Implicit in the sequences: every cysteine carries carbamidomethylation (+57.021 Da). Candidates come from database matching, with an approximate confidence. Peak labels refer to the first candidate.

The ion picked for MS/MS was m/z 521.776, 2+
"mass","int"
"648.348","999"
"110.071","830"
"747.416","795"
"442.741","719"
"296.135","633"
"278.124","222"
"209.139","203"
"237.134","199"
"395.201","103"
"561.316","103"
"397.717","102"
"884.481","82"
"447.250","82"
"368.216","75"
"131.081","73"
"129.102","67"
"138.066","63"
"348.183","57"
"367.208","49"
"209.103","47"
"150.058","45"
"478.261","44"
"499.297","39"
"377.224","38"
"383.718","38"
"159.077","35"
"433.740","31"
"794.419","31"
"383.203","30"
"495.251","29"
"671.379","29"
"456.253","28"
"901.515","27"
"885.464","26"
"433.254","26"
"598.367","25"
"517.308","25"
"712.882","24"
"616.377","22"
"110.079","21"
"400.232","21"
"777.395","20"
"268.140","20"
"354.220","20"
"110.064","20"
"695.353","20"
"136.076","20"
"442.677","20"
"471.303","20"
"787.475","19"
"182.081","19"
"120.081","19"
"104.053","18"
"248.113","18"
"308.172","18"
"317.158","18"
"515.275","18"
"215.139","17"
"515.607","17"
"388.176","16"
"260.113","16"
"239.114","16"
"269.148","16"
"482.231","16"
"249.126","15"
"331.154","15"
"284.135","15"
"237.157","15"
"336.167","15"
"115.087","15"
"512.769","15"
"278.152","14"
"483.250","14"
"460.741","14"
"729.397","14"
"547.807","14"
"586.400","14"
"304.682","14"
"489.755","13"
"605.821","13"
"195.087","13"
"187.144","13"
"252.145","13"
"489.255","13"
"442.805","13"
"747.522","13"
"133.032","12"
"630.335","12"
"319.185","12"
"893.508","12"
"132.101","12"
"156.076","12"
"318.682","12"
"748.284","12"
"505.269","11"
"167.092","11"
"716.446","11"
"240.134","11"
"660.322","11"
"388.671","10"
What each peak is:
ion	m/z
y1	150.058
y2	249.126
y5	561.316
y6	648.348
y7	747.416
y8	884.481
y8++	442.741
y9++	478.261
b2	159.077
b3	296.135
b4	395.201
b5	482.231
b7	695.353
b7++	348.183
b8	794.419
b8++	397.717
b9++	447.250
y6-H2O	630.335
y7-H2O	729.397
y8-H2O++	433.740
b3-H2O	278.124
b8-NH3	777.395
a2	131.081
a3	268.140
a4	367.208
precursor-H2O++	512.769
internal AH	209.103
internal HV-CO	209.139
internal HV	237.134
internal AHV	308.172
internal VSGR	400.232
imm. M	104.053
imm. H	110.071
ID: SAHVSGRVVM (prob. 99%)
Modified residues: none | Molecular formula: C43H75N15O13S | Theoretical neutral mass: 1041.5389 Da | Share of listed intensity explained: 81% | Bonds covered: 8 of 9 | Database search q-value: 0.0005 | Measured neutral mass: 1041.537 Da | Residues whose order the peaks leave open: G6-R7

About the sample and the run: The analysed material came from Homo sapiens. Conditions of this sample: material: prefrontal cortex, sarkosyl-insoluble filament extract; clinical group: FTLD-TDP type C; extract: sarkosyl-insoluble, chymotrypsin digest; fraction: 2. Proteins were subjected to digestion with chymotrypsin. Peptides were fragmented with HCD and the spectra were recorded on Q Exactive Plus.